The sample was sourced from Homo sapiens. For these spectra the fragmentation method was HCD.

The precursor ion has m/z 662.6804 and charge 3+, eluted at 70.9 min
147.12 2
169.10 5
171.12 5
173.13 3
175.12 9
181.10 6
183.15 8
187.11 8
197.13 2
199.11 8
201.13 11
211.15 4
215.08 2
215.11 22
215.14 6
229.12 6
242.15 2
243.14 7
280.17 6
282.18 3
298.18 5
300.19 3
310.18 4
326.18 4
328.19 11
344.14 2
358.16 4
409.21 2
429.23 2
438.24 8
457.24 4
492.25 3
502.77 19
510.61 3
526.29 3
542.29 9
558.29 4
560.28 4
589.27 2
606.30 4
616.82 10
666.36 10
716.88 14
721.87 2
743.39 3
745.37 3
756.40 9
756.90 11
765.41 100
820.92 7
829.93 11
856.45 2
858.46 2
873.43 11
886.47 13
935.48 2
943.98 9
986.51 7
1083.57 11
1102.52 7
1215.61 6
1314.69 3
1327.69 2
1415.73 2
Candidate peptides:
* VDLEPTVIDEIRNGPYR | confident, 99%
Modifications: none
Mass error: -1.2 ppm
Intensity explained: 61%
Backbone bonds with an ion: 12 of 16
Organism: Homo sapiens
Observed mass: 1985.019 Da
Order not shown by the fragments: I11-R12, G14-R17
Assigned peaks:
147.12 2 unassigned
169.10 5 unassigned
171.12 5 unassigned
173.13 3 unassigned
175.12 9 unassigned
181.10 6 unassigned
183.15 8 unassigned
187.11 8 unassigned
197.13 2 unassigned
199.11 8 unassigned
201.13 11 unassigned
211.15 4 unassigned
215.08 2 unassigned
215.11 22 unassigned
215.14 6 unassigned
229.12 6 unassigned
242.15 2 unassigned
243.14 7 unassigned
280.17 6 unassigned
282.18 3 unassigned
298.18 5 internal PTV
300.19 3 a3
310.18 4 unassigned
326.18 4 unassigned
328.19 11 b3
344.14 2 unassigned
358.16 4 internal DLE
409.21 2 unassigned
429.23 2 internal TVID
438.24 8 y7++
457.24 4 unassigned
492.25 3 y4
502.77 19 y8++
510.61 3 unassigned
526.29 3 internal PTVID
542.29 9 unassigned
558.29 4 unassigned
560.28 4 y9++
589.27 2 y5-NH3
606.30 4 y5
616.82 10 y10++
666.36 10 y11++
716.88 14 y12++
721.87 2 unassigned
743.39 3 unassigned
745.37 3 y6-NH3
756.40 9 y13-H2O++
756.90 11 y13-NH3++
765.41 100 y13++
820.92 7 y14-H2O++
829.93 11 y14++
856.45 2 unassigned
858.46 2 y7-NH3
873.43 11 unassigned
886.47 13 y15++
935.48 2 y16-NH3++
943.98 9 y16++
986.51 7 y8-H2O
1083.57 11 unassigned
1102.52 7 y9-NH3
1215.61 6 y10-NH3
1314.69 3 y11-NH3
1327.69 2 unassigned
1415.73 2 y12-NH3